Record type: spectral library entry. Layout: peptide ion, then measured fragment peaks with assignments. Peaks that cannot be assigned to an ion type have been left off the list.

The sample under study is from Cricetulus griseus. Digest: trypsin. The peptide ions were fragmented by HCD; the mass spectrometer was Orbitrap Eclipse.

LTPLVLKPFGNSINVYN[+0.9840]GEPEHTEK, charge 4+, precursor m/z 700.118
187.144,31(a2) 197.129,27(b2-H2O) 215.139,100(b2) 310.213,24(PLV internal) 370.683,38(y6²⁺)
377.204,6(y3) 423.297,16(PLVL internal) 426.199,7(y7-H2O²⁺) 463.715,11(y8²⁺) 514.264,8(y4)
521.229,12(y9²⁺) 551.394,7(PLVLK internal) 602.760,22(y10²⁺) 646.583,20(y23⁴⁺) 646.834,47(y23⁴⁺ 13C)
647.085,26(y23⁴⁺ 13C2) 709.316,9(y12²⁺) 740.358,72(y6) 791.729,7(y21³⁺) 829.431,12(y22³⁺)
895.458,9(y24³⁺) 926.422,27(y8) 1008.460,8(y18-NH3²⁺) 1016.967,17(y18²⁺) 1023.441,6(y9-H2O)
1041.449,69(y9) 1186.503,6(y10-H2O) 1204.511,46(y10) 1303.575,6(y11) 1417.618,7(y12)
1418.628,10(y12 13C)
Match probability: 99%